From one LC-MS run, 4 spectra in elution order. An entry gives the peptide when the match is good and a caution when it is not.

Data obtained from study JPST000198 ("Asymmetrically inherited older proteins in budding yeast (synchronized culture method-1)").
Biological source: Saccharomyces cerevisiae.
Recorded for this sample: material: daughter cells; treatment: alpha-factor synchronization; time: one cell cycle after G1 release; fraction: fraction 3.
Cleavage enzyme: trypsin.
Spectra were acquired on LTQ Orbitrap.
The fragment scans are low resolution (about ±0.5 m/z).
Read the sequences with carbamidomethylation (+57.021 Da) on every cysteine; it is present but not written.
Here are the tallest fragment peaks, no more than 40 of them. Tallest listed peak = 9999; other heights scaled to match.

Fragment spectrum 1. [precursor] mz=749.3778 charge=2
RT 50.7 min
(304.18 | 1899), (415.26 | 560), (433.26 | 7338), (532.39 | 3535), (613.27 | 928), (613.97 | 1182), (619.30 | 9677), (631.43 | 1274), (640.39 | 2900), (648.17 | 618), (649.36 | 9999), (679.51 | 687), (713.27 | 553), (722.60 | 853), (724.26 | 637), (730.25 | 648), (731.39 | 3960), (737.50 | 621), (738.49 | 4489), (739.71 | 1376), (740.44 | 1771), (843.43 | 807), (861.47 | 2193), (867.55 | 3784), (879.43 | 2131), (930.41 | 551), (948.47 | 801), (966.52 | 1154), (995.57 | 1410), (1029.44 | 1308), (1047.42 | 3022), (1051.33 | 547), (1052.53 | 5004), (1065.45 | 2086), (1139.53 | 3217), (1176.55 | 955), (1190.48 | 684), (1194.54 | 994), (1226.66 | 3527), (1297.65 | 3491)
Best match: none found

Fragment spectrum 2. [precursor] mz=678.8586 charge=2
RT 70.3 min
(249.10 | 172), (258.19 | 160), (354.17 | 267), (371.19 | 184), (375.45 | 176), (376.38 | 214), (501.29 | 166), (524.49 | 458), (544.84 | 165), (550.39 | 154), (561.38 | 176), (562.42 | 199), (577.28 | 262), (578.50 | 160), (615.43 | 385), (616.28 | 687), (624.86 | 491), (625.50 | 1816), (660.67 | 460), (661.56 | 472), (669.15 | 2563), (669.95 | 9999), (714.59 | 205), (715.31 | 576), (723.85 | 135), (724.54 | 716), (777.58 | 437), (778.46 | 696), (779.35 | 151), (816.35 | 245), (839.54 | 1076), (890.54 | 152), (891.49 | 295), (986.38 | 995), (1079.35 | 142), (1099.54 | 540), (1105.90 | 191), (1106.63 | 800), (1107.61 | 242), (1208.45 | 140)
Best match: unidentified

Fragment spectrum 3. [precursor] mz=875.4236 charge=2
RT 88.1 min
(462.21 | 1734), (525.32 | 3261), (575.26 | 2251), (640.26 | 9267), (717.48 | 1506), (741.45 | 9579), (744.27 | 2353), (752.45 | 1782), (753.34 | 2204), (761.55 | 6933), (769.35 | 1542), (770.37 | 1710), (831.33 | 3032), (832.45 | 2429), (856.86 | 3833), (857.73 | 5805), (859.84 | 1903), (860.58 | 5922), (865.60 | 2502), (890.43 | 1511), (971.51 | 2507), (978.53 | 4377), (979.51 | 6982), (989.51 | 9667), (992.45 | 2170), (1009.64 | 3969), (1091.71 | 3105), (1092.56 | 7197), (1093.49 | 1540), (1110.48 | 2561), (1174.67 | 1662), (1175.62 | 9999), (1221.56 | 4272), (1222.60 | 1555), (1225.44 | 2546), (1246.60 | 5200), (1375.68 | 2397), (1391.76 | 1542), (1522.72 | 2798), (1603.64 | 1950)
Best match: unknown

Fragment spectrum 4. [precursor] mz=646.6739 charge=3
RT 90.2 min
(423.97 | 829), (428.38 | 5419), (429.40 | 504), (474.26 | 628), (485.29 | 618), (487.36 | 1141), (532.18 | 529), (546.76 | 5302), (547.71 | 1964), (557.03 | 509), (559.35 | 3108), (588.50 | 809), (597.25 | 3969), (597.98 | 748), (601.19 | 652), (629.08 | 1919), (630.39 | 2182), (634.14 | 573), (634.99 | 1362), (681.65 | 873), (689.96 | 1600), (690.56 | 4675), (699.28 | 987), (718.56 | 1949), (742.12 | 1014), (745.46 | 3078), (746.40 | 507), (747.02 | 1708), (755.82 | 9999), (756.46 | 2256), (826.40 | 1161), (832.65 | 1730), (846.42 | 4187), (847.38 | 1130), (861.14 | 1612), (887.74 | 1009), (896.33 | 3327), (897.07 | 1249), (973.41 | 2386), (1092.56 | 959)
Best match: no peptide assigned